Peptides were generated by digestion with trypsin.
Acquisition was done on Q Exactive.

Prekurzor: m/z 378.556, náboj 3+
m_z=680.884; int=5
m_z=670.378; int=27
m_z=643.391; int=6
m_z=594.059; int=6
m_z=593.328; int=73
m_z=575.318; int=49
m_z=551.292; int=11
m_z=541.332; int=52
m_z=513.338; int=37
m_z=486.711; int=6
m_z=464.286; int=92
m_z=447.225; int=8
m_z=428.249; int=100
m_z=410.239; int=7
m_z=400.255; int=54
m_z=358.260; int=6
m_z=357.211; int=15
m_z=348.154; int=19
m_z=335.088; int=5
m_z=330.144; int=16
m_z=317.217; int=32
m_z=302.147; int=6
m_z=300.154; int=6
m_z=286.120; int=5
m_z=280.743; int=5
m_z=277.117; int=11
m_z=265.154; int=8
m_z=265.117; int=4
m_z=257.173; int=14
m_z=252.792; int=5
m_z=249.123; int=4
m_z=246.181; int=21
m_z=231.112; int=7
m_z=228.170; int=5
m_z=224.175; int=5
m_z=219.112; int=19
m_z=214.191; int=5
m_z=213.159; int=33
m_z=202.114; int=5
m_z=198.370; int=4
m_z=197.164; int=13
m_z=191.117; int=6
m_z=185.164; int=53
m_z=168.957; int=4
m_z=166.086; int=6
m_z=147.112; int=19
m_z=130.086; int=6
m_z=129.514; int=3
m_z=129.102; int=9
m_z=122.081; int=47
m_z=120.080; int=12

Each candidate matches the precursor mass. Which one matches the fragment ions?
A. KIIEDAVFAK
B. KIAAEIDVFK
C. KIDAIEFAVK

Candidate C, KIDAIEFAVK.

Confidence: 99%
Identified fragments: 147.112 y1, 246.181 y2, 317.217 y3, 464.286 y4, 593.328 y5, 357.211 b3, 428.249 b4, 541.332 b5, 670.378 b6, 129.102 y1-H2O, 130.086 y1-NH3, 228.170 y2-H2O, 575.318 y5-H2O, 224.175 b2-H2O, 410.239 b4-H2O, 214.191 a2, 400.255 a4, 513.338 a5, 191.117 int(FA-CO), 219.112 int(FA), 249.123 int(EF-CO), 277.117 int(EF), 300.154 int(IDA), 330.144 int(EFA-H2O), 348.154 int(EFA), 447.225 int(EFAV), 120.080 imm. F